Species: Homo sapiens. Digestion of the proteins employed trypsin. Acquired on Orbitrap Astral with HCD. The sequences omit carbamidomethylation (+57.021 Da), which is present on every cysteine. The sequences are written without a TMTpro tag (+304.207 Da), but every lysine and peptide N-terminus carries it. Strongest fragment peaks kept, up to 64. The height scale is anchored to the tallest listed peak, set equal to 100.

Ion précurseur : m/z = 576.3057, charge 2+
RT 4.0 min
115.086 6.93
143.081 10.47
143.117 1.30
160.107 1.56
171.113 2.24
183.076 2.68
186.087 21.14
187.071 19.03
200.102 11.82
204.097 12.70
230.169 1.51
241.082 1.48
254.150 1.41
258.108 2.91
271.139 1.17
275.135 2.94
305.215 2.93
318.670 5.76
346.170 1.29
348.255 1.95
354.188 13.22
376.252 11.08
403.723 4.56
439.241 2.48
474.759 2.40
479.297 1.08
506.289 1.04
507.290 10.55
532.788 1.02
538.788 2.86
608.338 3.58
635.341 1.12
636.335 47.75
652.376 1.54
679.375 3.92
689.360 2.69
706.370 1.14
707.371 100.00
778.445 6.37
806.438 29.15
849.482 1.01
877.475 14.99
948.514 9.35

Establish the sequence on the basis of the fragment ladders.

Precursor m/z 576.3057 at 2+ works out to 1150.597 Da neutral mass.

The y ladder begins at 19.018 (water plus a proton) and is read from the C-terminus:
y2 204.097: +185.079 = a gap consistent with A + N, or G + Q
y3 275.135: +71.038 = A
y4 346.170: +71.035 = A
From the last y ion up to MH+: 805.43 = residues not identified by this step

The b-ion series, read from the N-terminus, with a start of 1.007 (one proton):
b1 376.252: +375.245 = A with the terminal +304.21
b2 507.290: +131.038 = M
b3 636.335: +129.045 = E
b4 707.371: +71.036 = A
b5 806.438: +99.067 = V
b6 877.475: +71.037 = A
b7 948.514: +71.039 = A
Mass difference, last b ion to MH+ minus H2O: 185.08 = a gap consistent with A + N, or G + Q

The steps fix AMEAVAA[185.079], where a mass stands for residues that they leave open.

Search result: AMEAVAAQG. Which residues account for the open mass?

Gap 185.079 -> QG (185.080)
Peptide mass: 1150.598 Da (calculated).

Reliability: 99%
Identified fragments: 204.097 = y2 +QG, 275.135 = y3 +A, 346.170 = y4 +A, 376.252 = b1 +A, 507.290 = b2 +M, 636.335 = b3 +E, 707.371 = b4 +A, 806.438 = b5 +V, 877.475 = b6 +A, 948.514 = b7 +A, 186.087 = y2-H2O, 187.071 = y2-NH3, 258.108 = y3-NH3, 689.360 = b4-H2O, 348.255 = a1, 479.297 = a2, 608.338 = a3, 679.375 = a4, 778.445 = a5, 849.482 = a6, 115.086 = AA-CO internal, 143.081 = AA internal, 143.117 = AV-CO internal, 171.113 = AV internal, 200.102 = AQ internal, 271.139 = AAQ internal, 305.215 = tag ion